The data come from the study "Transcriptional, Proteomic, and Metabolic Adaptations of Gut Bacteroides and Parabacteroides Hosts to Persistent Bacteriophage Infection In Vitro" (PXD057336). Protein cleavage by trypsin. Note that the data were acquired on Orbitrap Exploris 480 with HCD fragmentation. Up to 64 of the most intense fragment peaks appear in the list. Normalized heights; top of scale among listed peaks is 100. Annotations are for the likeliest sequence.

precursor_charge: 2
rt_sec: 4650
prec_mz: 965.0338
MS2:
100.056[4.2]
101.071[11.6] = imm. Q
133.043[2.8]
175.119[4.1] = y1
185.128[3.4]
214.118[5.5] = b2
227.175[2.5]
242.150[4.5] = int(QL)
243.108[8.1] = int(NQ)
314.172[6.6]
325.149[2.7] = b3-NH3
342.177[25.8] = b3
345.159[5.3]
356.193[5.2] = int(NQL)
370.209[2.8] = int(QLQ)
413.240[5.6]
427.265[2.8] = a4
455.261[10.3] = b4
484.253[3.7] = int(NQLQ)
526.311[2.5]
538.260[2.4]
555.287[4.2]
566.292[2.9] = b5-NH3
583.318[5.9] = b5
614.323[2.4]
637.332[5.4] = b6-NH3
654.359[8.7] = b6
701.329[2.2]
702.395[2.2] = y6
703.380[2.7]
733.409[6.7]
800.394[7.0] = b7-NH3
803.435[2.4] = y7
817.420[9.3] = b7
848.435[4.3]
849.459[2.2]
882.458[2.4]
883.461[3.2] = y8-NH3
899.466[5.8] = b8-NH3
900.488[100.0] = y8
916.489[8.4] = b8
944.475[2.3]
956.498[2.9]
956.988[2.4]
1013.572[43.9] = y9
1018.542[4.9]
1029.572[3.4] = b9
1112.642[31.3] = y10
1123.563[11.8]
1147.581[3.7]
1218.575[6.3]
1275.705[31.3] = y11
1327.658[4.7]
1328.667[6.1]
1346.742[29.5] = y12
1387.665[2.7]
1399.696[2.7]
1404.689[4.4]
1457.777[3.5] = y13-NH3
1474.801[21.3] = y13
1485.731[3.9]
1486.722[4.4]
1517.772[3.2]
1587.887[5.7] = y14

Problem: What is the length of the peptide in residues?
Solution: It contains 17 residues.

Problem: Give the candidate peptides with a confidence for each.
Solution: VNQLQAYVIPTSQNVVR
P(correct): 99%